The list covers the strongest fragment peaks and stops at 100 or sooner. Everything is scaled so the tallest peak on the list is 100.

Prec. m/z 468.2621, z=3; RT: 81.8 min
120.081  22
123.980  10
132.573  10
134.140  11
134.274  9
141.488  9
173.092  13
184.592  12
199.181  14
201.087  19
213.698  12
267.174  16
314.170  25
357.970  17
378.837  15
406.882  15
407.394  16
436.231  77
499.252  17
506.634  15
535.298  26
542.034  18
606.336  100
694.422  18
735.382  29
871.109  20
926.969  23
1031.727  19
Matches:
* AELLAAVEAVNFR - near certain
Molecular formula: C63H103N17O19 | Theoretical neutral mass: 1401.7616 Da | Mass error: +2.0 ppm | Explained intensity: 51% | Bond coverage: 6 of 12 | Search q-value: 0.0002 | Protein match: UDP-glucose 6-dehydrogenase (THSYN_05605, A0A2K8U4L3) | Protein positions: 285-297 | Neutral mass: 1401.764 Da | Order not shown by the fragments: A1-E2, L4-V7, N11-R13
What each peak is:
y5+	606.34
y3+	436.23
y6+	735.38
y4+	535.30
b3+	314.17
immonium F	120.08
b2+	201.09
a2+	173.09

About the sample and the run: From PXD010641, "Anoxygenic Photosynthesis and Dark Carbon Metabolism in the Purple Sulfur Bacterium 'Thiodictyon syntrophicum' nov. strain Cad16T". The analysed material came from Candidatus Thiodictyon syntrophicum str. Cad16. Purple sulfur bacterium str. Cad16T cultures were incubated in dialysis bags in the Lake Cadagno chemocline for three months. Samples were taken during day (light) and night (dark) to compare the proteome by label-free quantitative proteomics. Conditions of this sample: strain: Cad16T; genome: GCA_002813775.1; material: cells from in situ dialysis bag culture; medium: autotrophic Pfennig's medium II; setting: Lake Cadagno chemocline, in situ. Enzyme: trypsin. Precursors were fragmented using HCD; instrument: Q Exactive.